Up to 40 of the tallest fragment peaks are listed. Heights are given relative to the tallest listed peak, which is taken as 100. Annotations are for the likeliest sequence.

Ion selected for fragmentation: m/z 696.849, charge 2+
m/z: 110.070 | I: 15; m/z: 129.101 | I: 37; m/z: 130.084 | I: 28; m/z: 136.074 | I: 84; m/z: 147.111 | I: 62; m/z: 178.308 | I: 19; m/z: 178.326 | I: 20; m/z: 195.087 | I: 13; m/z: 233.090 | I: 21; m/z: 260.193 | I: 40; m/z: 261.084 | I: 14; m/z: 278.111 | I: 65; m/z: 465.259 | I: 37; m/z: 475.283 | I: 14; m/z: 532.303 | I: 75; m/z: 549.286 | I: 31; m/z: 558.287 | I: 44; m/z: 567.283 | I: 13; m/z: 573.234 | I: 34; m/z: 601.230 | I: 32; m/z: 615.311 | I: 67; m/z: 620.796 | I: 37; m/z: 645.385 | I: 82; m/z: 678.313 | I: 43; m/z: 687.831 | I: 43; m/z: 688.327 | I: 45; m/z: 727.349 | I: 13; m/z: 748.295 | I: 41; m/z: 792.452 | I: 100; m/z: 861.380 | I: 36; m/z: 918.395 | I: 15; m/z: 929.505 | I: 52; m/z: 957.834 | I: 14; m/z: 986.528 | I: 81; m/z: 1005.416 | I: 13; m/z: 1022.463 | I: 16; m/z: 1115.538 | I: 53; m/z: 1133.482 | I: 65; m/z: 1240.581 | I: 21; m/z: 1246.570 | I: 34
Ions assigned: 147.111: y1 +K; 260.193: y2 +I; 475.283: y4 +SQ; 532.303: y5 +G; 645.385: y6 +L; 792.452: y7 +F; 929.505: y8 +H; 465.259: y8++; 986.528: y9 +G; 558.287: y10++ +E; 615.311: y11++ +N; 278.111: b2 +YN; 601.230: b5 +EGH; 748.295: b6 +F; 861.380: b7 +L; 918.395: b8 +G; 1133.482: b10 +SQ; 1246.570: b11 +I; 129.101: y1-H2O; 130.084: y1-NH3; 549.286: y10-H2O++; 261.084: b2-NH3; 573.234: a5; 687.831: parent-H2O++; 688.327: parent-NH3++; 195.087: int(GH); 110.070: H immonium; 136.074: Y immonium
Suggested sequence: YNEGHFLGSQIK
Confidence: secure
Modifications: none
Calculated monoisotopic mass: 1391.6834 Da
Explained intensity: 82%
Cleavages seen: 10 of 11
Precursor neutral mass: 1391.683 Da
Residues the ladder does not order: S9-Q10

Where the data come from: The study's record names Yarrowia lipolytica and Rhodotorula toruloides. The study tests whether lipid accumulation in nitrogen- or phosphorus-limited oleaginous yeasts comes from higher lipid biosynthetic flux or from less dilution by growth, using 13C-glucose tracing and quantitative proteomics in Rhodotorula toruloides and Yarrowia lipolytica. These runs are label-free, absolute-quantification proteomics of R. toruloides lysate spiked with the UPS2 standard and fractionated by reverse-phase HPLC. Recorded for this sample: strain: IFO0880; material: cells; method: label-free data-dependent acquisition, Orbitrap Fusion Lumos. The proteins had been digested by trypsin. Ions fragmented via HCD.